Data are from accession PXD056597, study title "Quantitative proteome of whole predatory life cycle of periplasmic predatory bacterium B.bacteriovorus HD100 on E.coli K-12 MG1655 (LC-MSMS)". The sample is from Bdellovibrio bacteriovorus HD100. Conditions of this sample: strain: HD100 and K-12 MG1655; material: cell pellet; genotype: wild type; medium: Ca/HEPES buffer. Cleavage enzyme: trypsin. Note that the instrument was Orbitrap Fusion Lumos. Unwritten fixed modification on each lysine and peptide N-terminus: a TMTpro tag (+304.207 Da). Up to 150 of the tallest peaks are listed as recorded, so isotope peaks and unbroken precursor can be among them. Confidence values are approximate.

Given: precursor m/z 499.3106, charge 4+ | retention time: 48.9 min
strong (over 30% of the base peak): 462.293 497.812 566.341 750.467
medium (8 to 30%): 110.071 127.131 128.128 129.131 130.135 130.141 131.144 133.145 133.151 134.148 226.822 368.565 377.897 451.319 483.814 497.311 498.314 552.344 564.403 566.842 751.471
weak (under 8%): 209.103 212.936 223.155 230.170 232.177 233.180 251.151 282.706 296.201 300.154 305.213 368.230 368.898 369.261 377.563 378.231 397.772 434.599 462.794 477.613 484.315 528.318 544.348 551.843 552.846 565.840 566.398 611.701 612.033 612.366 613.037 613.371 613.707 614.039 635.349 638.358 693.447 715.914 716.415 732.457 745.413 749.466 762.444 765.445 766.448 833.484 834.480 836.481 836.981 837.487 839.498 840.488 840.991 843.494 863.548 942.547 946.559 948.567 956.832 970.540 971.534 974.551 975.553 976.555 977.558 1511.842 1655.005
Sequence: KGEAHIGELK
Chance of being right: 0.99
Modifications: only the fixed ones | Bonds covered: 8 of 9
Peaks accounted for: 110.07 (H immonium), 127.13 (reporter), 128.13 (reporter), 129.13 (reporter), 130.14 (reporter), 130.14 (reporter), 131.14 (reporter), 133.15 (reporter), 133.15 (reporter), 134.15 (reporter), 209.10 (int(AH)), 223.16 (int(HI-CO)), 251.15 (int(HI)), 282.71 (y2 2+), 300.15 (int(IGE)), 305.21 (intact tag), 369.26 (b1 2+), 377.90 (b5 3+), 378.23 (b5 3+ iso1), 397.77 (b2 2+), 434.60 (b7 3+), 451.32 (y1), 462.29 (b3 2+), 462.79 (b3 2+ iso1), 477.61 (b8 3+), 564.40 (y2), 566.34 (b5 2+), 566.84 (b5 2+ iso1), 693.45 (y3), 715.91 (b8 2+), 716.42 (b8 2+ iso1), 732.46 (y4-H2O), 750.47 (y4), 751.47 (y4 iso1), 863.55 (y5)